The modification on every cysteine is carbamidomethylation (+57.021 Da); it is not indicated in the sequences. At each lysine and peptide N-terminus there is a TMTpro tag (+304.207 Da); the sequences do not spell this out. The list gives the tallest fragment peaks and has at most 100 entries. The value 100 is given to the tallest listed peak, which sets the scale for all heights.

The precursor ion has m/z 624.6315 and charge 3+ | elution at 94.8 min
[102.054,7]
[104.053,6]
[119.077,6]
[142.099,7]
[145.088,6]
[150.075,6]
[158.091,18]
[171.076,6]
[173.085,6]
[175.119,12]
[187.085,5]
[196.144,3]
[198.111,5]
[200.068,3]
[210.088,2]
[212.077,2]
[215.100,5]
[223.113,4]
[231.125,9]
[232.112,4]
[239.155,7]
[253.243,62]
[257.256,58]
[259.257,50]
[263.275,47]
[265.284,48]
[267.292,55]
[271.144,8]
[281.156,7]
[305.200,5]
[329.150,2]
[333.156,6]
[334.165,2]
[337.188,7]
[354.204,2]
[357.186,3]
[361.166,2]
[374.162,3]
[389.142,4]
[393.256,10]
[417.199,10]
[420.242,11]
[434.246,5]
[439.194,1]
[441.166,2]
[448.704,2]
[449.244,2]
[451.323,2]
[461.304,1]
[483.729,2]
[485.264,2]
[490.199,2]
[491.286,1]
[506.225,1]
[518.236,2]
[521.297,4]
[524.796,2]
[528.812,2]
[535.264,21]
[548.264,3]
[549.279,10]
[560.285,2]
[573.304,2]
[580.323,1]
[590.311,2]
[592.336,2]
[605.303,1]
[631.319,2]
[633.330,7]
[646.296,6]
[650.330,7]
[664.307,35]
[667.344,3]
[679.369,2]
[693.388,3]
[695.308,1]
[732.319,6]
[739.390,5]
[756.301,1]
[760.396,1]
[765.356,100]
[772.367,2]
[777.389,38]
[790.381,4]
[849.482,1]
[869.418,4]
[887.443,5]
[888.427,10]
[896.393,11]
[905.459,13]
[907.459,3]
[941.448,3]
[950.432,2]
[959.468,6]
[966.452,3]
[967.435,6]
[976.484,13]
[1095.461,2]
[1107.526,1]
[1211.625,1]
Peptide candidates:
1) DETDMAQLETCVR (prob. 99%)
Mods: only the fixed ones | Theoretical neutral mass: 1870.8726 Da | Matched intensity: 37% | Specificity: one end was not made by the enzyme
Peak labels: 102.054 [imm(E)], 104.053 [imm(M)], 158.091 [y1-NH3], 175.119 [y1], 420.242 [b1], 490.199 [ETCV internal], 518.236 [y4-NH3], 535.264 [y4], 549.279 [b2], 646.296 [y5-H2O], 650.330 [b3], 664.307 [y5], 765.356 [b4], 777.389 [y6], 887.443 [y7-H2O], 888.427 [y7-NH3], 896.393 [b5], 905.459 [y7], 959.468 [y8-NH3], 967.435 [b6], 976.484 [y8], 1107.526 [y9]

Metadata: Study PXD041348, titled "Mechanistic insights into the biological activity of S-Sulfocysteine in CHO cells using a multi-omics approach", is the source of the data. Sample: Cricetulus griseus. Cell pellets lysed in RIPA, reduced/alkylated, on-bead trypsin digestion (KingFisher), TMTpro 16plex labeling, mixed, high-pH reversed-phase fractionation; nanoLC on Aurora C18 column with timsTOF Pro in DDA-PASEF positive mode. Sample conditions: run type: fraction series; strain: CHO-K1 GS; material: cells; extract: tryptic peptides, high pH reversed-phase fraction; fraction: fraction 1. Digested with trypsin. Tandem mass spectra were obtained on timsTOF Pro.